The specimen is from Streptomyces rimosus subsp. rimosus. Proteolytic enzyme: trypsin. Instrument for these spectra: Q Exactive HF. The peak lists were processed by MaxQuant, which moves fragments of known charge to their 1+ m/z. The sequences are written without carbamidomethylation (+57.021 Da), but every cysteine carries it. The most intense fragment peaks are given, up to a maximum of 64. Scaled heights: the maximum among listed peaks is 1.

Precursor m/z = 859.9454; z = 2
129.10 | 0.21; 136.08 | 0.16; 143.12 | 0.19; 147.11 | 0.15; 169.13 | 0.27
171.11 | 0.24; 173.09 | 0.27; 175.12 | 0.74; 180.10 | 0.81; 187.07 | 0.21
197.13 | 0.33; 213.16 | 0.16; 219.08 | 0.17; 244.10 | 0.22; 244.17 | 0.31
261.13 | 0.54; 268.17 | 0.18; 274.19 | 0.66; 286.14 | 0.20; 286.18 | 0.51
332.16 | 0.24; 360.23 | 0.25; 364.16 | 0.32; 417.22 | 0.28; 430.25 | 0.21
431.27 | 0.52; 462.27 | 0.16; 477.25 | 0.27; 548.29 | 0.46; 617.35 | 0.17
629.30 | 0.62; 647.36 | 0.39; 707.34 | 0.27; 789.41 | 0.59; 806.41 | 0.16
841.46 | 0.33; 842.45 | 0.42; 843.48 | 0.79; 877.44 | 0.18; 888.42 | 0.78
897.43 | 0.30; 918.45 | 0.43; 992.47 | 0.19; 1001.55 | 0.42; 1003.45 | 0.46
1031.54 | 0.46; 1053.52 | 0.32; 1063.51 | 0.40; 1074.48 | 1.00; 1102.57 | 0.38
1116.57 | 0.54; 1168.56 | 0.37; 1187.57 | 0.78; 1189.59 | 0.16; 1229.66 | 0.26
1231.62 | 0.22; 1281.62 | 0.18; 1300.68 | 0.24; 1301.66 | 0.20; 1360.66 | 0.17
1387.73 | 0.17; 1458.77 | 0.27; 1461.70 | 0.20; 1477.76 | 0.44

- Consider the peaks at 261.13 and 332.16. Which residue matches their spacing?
  gap=71.03; residue=alanine (A); residue mass=71.04

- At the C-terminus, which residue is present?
  It is lysine (K).

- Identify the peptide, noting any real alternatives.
  IM[Oxidation]ASALDGTPVVALCGK
How sure: confident, 99%

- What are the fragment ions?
  147.11 y1+, 364.16 y3+, 477.25 y4+, 548.29 y5+, 647.36 y6+, 843.48 y8+, 1001.55 y10+, 1116.57 y11+, 1229.66 y12+, 1387.73 y14+, 1458.77 y15+, 261.13 b2+, 332.16 b3+, 129.10 y1-H2O+, 197.13 b2-CH4SO+, 268.17 b3-CH4SO+, 286.14 int. LDG

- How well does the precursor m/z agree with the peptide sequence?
  That is an error of +1.1 ppm, since the calculated m/z is 859.9444.

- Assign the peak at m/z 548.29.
  The signal at m/z 548.29 corresponds to y5+, namely the last 5 residues (ALCGK), charge 1+.